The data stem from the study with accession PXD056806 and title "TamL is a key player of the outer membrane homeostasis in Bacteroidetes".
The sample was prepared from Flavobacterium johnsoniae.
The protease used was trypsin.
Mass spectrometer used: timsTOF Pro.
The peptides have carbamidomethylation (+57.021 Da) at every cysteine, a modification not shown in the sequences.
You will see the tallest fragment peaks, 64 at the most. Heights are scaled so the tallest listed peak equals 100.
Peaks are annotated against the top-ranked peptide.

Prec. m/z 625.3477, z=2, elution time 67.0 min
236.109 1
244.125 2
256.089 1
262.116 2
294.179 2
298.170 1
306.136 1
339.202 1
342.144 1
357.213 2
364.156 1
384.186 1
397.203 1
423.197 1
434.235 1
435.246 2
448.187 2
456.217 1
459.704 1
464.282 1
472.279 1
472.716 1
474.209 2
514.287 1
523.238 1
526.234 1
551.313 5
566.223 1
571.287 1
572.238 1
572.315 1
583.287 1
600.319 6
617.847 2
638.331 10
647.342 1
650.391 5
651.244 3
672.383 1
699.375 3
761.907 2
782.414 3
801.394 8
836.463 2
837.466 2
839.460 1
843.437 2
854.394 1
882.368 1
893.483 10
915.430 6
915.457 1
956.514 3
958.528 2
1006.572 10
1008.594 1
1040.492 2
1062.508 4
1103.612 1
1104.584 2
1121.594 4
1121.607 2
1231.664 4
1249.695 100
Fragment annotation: 294.18 y2+ +FK, 464.28 y4+ +GI, 551.31 y5+ +S, 650.39 y6+ +V, 836.46 y7+ +W, 893.48 y8+ +G, 1006.57 y9+ +I, 1121.59 y10+ +D, 244.13 b2+ +KD, 357.21 b3+ +I, 600.32 b5+ +GW, 699.38 b6+ +V, 843.44 b8+ +SG, 956.51 b9+ +I, 1104.58 y10-NH3+, 339.20 b3-H2O+, 397.20 b4-NH3+, 583.29 b5-NH3+, 572.32 a5+, 1249.70 prec+
Peptide: KDIGWVSGIFK
Confidence in the match: very strong
Calculated mass: 1248.6867 Da | Precursor mass error: -4.6 ppm | Backbone bonds with an ion: 9 of 10 | Observed mass: 1248.681 Da